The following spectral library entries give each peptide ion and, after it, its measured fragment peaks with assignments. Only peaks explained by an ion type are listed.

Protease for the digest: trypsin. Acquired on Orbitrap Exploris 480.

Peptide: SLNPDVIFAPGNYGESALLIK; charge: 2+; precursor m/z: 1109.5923
173.1284  3 (a2+)
201.1234  3 (b2+)
212.1031  3 (internal NP)
213.0871  7 (internal PD)
312.1555  17 (internal PDV)
315.1666  5 (b3+)
327.1300  3 (internal NPD)
425.2391  8 (internal PDVI)
426.1981  7 (internal NPDV)
527.2446  4 (b5+)
572.3068  4 (internal PDVIF)
598.3195  3 (a6+)
608.3009  4 (b6-H2O+)
609.2880  8 (b6-NH3+)
618.2521  4 (internal PGNYGE)
626.3134  9 (b6+)
643.3447  4 (internal PDVIFA)
644.4337  5 (y6+)
722.3763  3 (b7-NH3+)
739.3991  4 (b7+)
830.4981  5 (y8+)
993.5612  4 (y9+)
1164.6234  5 (y11+)
1261.6780  100 (y12+)
1332.7158  35 (y13+)
1479.7834  39 (y14+)
1592.8673  21 (y15+)
1904.0155  3 (y18+)
P(correct): 99%

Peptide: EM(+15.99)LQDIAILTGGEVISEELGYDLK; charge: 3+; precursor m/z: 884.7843
136.0757  25 (Imm-Y)
147.1128  12 (y1+)
260.1978  19 (y2+)
345.1405  16 (internal TGGE)
375.2249  15 (y3+)
538.2878  17 (y4+)
595.3084  40 (y5+)
615.2448  19 (b5-H2O+)
708.3925  18 (y6+)
746.3417  21 (b6+)
799.3644  12 (b7-H2O+)
817.3728  49 (b7+)
837.4354  13 (y7+)
930.4599  41 (b8+)
966.4745  21 (y8+)
1053.5081  100 (y9+)
1166.5947  81 (y10+)
1265.6652  20 (y11+)
1508.7502  27 (y14+)
1609.8090  13 (y15+)
P(correct): 99%

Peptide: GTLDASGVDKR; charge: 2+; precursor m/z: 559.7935
159.0762  12 (b2+)
175.1189  14 (y1+)
201.1234  7 (internal LD-CO)
229.1184  10 (internal LD)
254.1501  15 (b3-H2O+)
300.1550  9 (internal LDA)
303.2138  42 (y2+)
387.1881  6 (b4+)
418.2407  4 (y3+)
574.3303  25 (y5+)
661.3619  63 (y6+)
732.3987  62 (y7+)
829.4153  5 (y8-H2O+)
847.4250  100 (y8+)
942.4977  7 (y9-H2O+)
960.5101  41 (y9+)
P(correct): 99%

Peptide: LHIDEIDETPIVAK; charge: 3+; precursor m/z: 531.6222
110.0712  37 (Imm-H)
129.1021  41 (y1-H2O+)
147.1126  41 (y1+)
201.1235  20 (y2-NH3+)
251.1506  45 (b2+)
317.2182  72 (y3+)
412.2917  20 (y4-H2O+)
527.3547  100 (y5+)
608.3036  89 (b5+)
628.4015  24 (y6+)
836.4127  34 (b7+)
872.4702  28 (y8+)
P(correct): 99%

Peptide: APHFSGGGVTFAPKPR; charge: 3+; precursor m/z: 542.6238
110.0712  23 (Imm-H)
120.0807  44 (Imm-F)
141.1021  5 (a2+)
175.1189  6 (y1+)
255.1454  5 (y2-NH3+)
257.1401  6 (internal HF-CO)
272.1721  10 (y2+)
285.1351  9 (internal HF)
306.1562  6 (b3+)
497.3192  100 (y4+)
568.3562  44 (y5+)
711.3194  19 (b8+)
715.4244  44 (y6+)
810.3869  14 (b9+)
816.4724  42 (y7+)
893.4258  23 (b10-H2O+)
911.4354  15 (b10+)
1086.6067  12 (y11+)
1173.6382  16 (y12+)
1457.7661  27 (y14+)
P(correct): 99%